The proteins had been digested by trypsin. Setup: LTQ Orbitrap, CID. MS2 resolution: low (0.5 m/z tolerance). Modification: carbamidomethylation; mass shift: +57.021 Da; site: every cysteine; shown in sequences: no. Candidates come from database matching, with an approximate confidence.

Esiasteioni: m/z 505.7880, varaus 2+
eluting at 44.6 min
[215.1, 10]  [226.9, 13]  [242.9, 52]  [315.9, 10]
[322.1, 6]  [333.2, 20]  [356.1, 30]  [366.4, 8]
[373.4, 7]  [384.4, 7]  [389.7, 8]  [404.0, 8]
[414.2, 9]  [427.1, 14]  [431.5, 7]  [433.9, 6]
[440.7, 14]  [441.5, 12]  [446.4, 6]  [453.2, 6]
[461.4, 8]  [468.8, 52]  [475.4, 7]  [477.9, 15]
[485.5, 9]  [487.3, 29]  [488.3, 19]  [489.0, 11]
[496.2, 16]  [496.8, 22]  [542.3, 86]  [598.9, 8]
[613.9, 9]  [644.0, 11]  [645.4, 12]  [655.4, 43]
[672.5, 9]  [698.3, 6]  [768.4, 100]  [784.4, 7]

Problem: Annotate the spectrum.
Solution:
322.1 → y2
542.3 → y4
655.4 → y5
768.4 → y6
242.9 → b2
356.1 → b3
215.1 → a2
496.8 → p-H2O++

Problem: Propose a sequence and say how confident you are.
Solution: LELLGYFR [confident]

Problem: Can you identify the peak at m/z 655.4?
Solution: Ion y5 is the peak at m/z 655.4: the last 5 residues (LGYFR), charge 1+.